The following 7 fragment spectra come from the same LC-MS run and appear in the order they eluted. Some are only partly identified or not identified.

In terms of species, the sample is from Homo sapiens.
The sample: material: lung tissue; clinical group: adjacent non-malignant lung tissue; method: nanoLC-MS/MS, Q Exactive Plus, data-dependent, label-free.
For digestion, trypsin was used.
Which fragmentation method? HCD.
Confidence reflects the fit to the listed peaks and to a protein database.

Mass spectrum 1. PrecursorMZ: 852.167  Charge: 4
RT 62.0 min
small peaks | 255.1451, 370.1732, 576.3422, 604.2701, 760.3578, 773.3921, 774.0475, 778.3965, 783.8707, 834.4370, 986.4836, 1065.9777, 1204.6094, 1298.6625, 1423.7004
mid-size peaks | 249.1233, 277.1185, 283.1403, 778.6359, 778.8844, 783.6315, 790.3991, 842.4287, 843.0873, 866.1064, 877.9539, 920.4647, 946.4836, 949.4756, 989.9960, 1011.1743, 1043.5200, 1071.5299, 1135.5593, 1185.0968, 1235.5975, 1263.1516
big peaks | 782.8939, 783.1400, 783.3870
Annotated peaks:
y28 4+ iso1	783.1400
y28 4+ iso2	783.3870
y28 4+	782.8939
y23 3+	866.1064
y28 4+ iso3	783.6315
y25 3+	949.4756
y22 3+	842.4287
a2	249.1233
y28 3+	1043.5200
internal PGQ	283.1403
y18 2+	1071.5299
y15 2+	877.9539
p 3+	1135.5593
y24 3+	920.4647
y17 2+	989.9960
y20 3+	790.3991
y20 2+	1185.0968
y22 2+	1263.1516
b2	277.1185
y27 3+	1011.1743
y16 2+	946.4836
y23 2+	1298.6625
y14 2+	834.4370
internal PGQS	370.1732
y25 2+	1423.7004
y10 2+	576.3422
internal PGQSYA	604.2701
Proposed peptide: FEPGQSYAGVVQYSHSQMQEHVSLRSPSIR isolated at M+1
Certainty: 90%
Other contenders: n/a
Monoisotopic mass: 3403.6368 Da | Observed mass: 3404.639 Da (M+1 peak)

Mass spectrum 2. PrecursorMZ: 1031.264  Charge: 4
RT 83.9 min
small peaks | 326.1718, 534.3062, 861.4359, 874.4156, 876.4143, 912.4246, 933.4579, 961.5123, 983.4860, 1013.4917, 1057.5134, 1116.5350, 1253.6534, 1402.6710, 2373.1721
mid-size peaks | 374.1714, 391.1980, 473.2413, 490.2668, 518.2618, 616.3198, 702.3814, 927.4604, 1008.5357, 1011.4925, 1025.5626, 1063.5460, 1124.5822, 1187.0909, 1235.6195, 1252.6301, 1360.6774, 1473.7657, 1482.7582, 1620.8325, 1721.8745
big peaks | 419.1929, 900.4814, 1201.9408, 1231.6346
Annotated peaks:
y11	1231.6346
y8	900.4814
b4	419.1929
y32 3+	1201.9408
y11 2+	616.3198
y12	1360.6774
b5	518.2618
a5	490.2668
y13	1473.7657
y6	702.3814
a4	391.1980
y9	1063.5460
y14	1620.8325
y15	1721.8745
y15 2+	861.4359
Proposed peptide: GDVFVPMESRPDVVLQGNQMSITFLEPAYPTPGHVHR isolated at M+1
Certainty: 75%
Other contenders: GDVFVPMESRPDVVLQGN(+0.98)QMSITFLEPAYPTPGHVHR (confidence 5%); other (confidence 20%)
Observed mass: 4121.027 Da (M+1 peak)

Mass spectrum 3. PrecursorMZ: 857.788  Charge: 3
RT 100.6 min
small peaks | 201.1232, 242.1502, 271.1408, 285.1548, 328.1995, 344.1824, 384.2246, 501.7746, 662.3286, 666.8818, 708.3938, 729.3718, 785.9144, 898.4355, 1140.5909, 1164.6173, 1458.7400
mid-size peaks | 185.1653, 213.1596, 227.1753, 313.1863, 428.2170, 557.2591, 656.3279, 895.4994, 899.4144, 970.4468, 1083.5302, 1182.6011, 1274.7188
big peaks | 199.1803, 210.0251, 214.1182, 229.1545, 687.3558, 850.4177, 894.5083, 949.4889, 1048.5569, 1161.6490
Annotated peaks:
y6	850.4177
y7	949.4889
y5	687.3558
y8	1048.5569
y9	1161.6490
b2	214.1182
internal LL-CO	199.1803
y10	1274.7188
b6	656.3279
internal LV	213.1596
internal LV-CO	185.1653
internal LL	227.1753
b10	970.4468
b5	557.2591
b3	313.1863
b9	899.4144
b11	1083.5302
b4	428.2170
internal ALG	242.1502
y5 2+	344.1824
internal LGR(+0.98)	328.1995
Proposed peptide: VNVDEVGGEALGR(+0.98)LLVVYPWTQR
Certainty: 99%
Other contenders: n/a
Monoisotopic mass: 2570.3493 Da | Observed mass: 2570.342 Da

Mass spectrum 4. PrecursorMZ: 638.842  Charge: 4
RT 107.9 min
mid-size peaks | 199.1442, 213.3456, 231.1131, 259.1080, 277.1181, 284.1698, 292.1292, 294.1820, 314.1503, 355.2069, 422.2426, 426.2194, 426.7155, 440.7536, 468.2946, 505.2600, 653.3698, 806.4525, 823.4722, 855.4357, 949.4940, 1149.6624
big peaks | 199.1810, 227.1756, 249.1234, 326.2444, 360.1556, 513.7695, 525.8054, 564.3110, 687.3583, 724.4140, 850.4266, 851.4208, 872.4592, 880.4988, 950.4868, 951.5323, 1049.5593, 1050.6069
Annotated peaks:
y10	951.5323
y9	880.4988
y11	1050.6069
y7	724.4140
b18 2+	950.4868
internal FT	249.1234
internal PPVQAA	564.3110
y11 2+	525.8054
y6	653.3698
internal FT-H2O	231.1131
y8-NH3	806.4525
y8	823.4722
y12	1149.6624
a2	292.1292
y3	355.2069
internal VV	199.1442
internal PPV	294.1820
y2	284.1698
y4	468.2946
y9 2+	440.7536
Proposed peptide: (+43.01)-EFTPPVQAAYQKVVAGVANALAHK
Certainty: 50%
Other contenders: EFTPPVQAAYQK(+43.01)VVAGVANALAHK (confidence 40%)
Observed mass: 2551.339 Da

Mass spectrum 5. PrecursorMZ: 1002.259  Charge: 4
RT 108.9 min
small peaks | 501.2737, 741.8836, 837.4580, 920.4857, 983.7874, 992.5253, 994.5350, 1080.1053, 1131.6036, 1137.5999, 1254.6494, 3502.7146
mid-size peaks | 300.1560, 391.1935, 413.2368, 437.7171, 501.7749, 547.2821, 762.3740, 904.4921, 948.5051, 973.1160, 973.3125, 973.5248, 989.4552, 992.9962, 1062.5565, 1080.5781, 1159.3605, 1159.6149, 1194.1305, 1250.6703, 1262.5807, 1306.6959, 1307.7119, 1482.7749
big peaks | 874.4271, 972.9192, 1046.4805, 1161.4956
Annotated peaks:
y8	874.4271
y11	1161.4956
y10	1046.4805
y8 2+	437.7171
y5	547.2821
b22 2+	1194.1305
b18-H2O 2+	992.9962
b3	300.1560
b12-H2O	1306.6959
y3	391.1935
y9	989.4552
b23 2+	1250.6703
b4	413.2368
Proposed peptide: GIEILNQVQESLPELSN(+0.98)HASILIMLTDGDPTEGVTDR
Certainty: 50%
Other contenders: GIEILNQVQESLPELSNHASILIMLTDGDPTEGVTDR isolated at M+1 (confidence 15%); GIEILN(+0.98)QVQESLPELSNHASILIMLTDGDPTEGVTDR (confidence 10%); GIEILNQ(+0.98)VQESLPELSNHASILIMLTDGDPTEGVTDR (confidence 5%); other (confidence 20%)
Observed mass: 4005.007 Da

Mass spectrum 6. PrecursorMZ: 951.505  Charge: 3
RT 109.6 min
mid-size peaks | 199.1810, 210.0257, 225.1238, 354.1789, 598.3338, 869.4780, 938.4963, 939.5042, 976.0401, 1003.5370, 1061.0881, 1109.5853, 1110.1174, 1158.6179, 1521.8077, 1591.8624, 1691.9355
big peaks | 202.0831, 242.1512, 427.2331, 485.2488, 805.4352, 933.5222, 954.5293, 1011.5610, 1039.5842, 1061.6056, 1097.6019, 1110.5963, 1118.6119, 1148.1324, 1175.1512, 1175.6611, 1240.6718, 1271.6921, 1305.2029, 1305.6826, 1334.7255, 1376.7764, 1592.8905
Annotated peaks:
y21 2+ iso1	1175.6611
y20 2+	1118.6119
y22 2+	1240.6718
y21 2+	1175.1512
y18 2+	1011.5610
y12	1376.7764
y4	485.2488
y9	1039.5842
y17 2+	954.5293
y15 2+	869.4780
y5	598.3338
y19 2+	1061.0881
b4-H2O	354.1789
y20-H2O 2+	1109.5853
Proposed peptide: GISNMLDVNGLFTLSHITQLVLSHNK isolated at M+1
Certainty: 70%
Other contenders: GISN(+0.98)MLDVNGLFTLSHITQLVLSHNK (confidence 20%)
Observed mass: 2851.493 Da (M+1 peak)

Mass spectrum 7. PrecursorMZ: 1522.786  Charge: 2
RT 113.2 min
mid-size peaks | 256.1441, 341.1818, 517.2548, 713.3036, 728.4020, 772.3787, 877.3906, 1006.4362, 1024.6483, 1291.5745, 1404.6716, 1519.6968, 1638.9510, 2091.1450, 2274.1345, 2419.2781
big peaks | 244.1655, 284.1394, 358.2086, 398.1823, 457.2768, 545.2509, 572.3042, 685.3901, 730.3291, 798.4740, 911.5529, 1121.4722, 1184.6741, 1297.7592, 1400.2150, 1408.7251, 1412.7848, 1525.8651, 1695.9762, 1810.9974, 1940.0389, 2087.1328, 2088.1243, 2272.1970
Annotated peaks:
internal PWN	398.1823
y18 iso1	2088.1243
y7	798.4740
y13	1525.8651
y15	1695.9762
y24 2+	1408.7251
y12	1412.7848
y5	572.3042
y2	244.1655
y10	1184.6741
y18	2087.1328
y20	2272.1970
internal PW	284.1394
y11	1297.7592
y3	358.2086
y6	685.3901
y16	1810.9974
y4	457.2768
y17	1940.0389
internal PWNF	545.2509
internal PWNFGQ	730.3291
y8	911.5529
y24-NH3 2+	1400.2150
b6	772.3787
y21	2419.2781
internal PW-CO	256.1441
y9	1024.6483
y3-NH3	341.1818
y14	1638.9510
Proposed peptide: NIPWNFGQFEDGILDIC(+57.02)LILLDVNPK isolated at M+1
Certainty: 90%
Other contenders: n/a
Monoisotopic mass: 3042.5525 Da | Observed mass: 3043.557 Da (M+1 peak)